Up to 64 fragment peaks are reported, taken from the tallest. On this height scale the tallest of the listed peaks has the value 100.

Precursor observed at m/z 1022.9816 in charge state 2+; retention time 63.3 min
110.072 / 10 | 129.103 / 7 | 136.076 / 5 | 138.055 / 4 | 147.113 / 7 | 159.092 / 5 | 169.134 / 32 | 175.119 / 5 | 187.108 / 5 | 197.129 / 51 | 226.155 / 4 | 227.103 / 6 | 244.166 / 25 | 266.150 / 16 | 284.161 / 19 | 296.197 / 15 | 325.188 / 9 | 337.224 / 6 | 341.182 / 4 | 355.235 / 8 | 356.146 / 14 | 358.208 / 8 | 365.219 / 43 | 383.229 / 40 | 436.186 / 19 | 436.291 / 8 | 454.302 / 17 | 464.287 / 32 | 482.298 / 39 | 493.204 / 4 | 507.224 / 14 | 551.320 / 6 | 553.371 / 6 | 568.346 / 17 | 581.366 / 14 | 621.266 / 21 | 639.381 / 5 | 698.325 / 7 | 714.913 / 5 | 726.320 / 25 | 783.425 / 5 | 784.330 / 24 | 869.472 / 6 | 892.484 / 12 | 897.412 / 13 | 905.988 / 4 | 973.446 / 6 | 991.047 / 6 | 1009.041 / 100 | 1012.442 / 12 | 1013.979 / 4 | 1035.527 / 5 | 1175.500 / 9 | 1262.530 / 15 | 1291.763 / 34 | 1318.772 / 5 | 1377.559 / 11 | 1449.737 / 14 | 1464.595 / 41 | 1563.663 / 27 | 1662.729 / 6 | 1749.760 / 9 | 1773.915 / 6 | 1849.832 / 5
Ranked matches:
1. VPVSVVSDSYDIYNAC[Carbamidomethyl]EK (confidence 99%)
Monoisotopic mass: 2043.9459 Da
Error: +1.3 ppm
Bond coverage: 16 of 17
Peaks accounted for: 129.103 (y1-H2O), 136.076 (imm(Y)), 147.113 (y1), 169.134 (a2), 187.108 (int(VS)), 197.129 (b2), 266.150 (int(PVS-H2O)), 284.161 (int(PVS)), 296.197 (b3), 355.235 (a4), 365.219 (b4-H2O), 383.229 (b4), 436.186 (y3), 454.302 (a5), 464.287 (b5-H2O), 482.298 (b5), 507.224 (y4), 553.371 (a6), 581.366 (b6), 621.266 (y5), 783.425 (b8), 784.330 (y6), 897.412 (y7), 973.446 (y17++), 1012.442 (y8), 1013.979 (precursor-H2O++), 1175.500 (y9), 1262.530 (y10), 1377.559 (y11), 1464.595 (y12), 1563.663 (y13), 1662.729 (y14), 1749.760 (y15)

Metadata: Sample: Homo sapiens. Fragmentation | HCD.